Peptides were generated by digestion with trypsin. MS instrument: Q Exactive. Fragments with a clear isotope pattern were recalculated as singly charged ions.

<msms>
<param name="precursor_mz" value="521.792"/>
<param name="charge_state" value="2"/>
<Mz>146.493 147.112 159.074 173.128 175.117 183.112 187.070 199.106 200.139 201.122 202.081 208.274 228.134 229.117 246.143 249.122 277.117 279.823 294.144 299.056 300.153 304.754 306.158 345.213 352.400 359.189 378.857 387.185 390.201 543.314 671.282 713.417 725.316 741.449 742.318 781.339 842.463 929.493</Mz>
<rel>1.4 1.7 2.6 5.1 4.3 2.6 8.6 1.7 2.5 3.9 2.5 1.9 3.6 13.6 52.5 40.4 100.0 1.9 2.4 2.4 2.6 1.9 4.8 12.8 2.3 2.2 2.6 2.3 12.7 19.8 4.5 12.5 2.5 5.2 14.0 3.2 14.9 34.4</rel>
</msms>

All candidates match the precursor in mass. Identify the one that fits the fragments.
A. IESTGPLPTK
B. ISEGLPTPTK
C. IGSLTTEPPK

The answer is ISEGLPTPTK, option B.

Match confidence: 99%
Annotation: 147.112 (y1) | 173.128 (a2) | 183.112 (b2-H2O) | 201.122 (b2) | 300.153 (EGL internal) | 345.213 (y3) | 359.189 (a4) | 387.185 (b4) | 543.314 (y5) | 713.417 (y7) | 842.463 (y8) | 929.493 (y9)